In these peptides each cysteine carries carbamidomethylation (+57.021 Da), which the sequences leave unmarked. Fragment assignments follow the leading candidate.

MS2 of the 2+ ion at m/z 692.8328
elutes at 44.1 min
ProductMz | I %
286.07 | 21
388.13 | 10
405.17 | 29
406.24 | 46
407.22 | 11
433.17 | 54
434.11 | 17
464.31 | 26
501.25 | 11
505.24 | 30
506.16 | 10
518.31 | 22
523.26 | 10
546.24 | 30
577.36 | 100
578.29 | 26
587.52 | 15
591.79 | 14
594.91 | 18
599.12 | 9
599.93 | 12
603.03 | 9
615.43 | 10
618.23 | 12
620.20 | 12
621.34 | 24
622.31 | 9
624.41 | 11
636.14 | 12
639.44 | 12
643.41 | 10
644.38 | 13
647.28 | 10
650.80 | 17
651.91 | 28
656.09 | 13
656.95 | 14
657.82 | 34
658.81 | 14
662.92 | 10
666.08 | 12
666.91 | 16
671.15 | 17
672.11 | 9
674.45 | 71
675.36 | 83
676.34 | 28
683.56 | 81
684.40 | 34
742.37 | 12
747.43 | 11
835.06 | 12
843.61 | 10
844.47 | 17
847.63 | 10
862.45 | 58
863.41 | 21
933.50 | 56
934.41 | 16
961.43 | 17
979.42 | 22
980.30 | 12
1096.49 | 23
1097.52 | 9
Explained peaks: y4 at 406.24, y6 +LV at 618.23, y7 +E at 747.43, y8 +D at 862.45, y9 +A at 933.50, y10 +Y at 1096.49, b6 at 523.26, b10 at 979.42, y8-H2O at 844.47, b7-H2O at 620.20, b10-H2O at 961.43, b6-H2O or y5 at 505.24, parent-H2O^2 at 683.56, y4+i at 407.22, y8+i at 863.41, y9+i at 934.41, b10+i at 980.30, y10+i at 1097.52
Matches:
1) SGGSYADELVSTAK | very high
Modifications: none; Molecular formula: C58H93N15O24; Precursor mass error: -0.5 ppm; Backbone bonds with an ion: 6 of 13; Measured neutral mass: 1383.651 Da; Termini: one end was not made by the enzyme; Order taken from the database: S1-S4, L9-V10, S11-K14

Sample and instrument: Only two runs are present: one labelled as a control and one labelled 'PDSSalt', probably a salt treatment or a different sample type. Proteolysis: trypsin. Fragment ions were generated by CID. Low-resolution MS/MS; allow 0.5 m/z on fragment masses.